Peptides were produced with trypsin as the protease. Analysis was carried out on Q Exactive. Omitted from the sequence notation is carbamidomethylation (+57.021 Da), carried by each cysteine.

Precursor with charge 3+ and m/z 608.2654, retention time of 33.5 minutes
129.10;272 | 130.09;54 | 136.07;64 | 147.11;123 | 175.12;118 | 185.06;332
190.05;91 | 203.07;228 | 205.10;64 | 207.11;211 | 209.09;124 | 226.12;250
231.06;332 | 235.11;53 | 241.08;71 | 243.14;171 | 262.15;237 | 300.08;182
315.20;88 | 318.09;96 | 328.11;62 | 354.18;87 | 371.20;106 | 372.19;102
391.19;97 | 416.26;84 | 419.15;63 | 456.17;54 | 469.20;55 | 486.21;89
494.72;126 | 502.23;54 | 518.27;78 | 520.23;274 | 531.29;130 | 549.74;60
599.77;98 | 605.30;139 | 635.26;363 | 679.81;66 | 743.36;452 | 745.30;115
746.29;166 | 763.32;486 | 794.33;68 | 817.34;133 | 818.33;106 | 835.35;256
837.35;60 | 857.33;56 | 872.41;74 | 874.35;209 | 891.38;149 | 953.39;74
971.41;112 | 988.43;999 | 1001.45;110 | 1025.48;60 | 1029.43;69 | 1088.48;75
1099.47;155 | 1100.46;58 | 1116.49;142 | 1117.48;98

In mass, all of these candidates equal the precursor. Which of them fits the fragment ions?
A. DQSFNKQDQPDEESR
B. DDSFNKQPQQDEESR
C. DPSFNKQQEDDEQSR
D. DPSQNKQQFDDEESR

Selected: B, DDSFNKQPQQDEESR. Tally of matched b and y ions: 5 for A, 14 for B, 2 for C and 5 for D.

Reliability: 0.99
Labelled peaks: 175.12 (y1), 203.07 (a2), 207.11 (SF-CO internal), 226.12 (QP internal), 231.06 (b2), 235.11 (SF internal), 243.14 (NK internal), 262.15 (y2), 300.08 (b3-H2O), 318.09 (b3), 354.18 (QPQ internal), 371.20 (NKQ internal), 391.19 (y3), 486.21 (y8-NH3(2+)), 494.72 (y8(2+)), 502.23 (y4-H2O), 518.27 (FNKQ internal), 520.23 (y4), 549.74 (y9-H2O(2+)), 635.26 (y5), 679.81 (y11(2+)), 745.30 (y6-H2O), 746.29 (y6-NH3), 763.32 (y6), 817.34 (b7-H2O), 818.33 (b7-NH3), 835.35 (b7), 874.35 (y7-NH3), 891.38 (y7), 971.41 (y8-NH3), 988.43 (y8), 1099.47 (y9-NH3), 1116.49 (y9)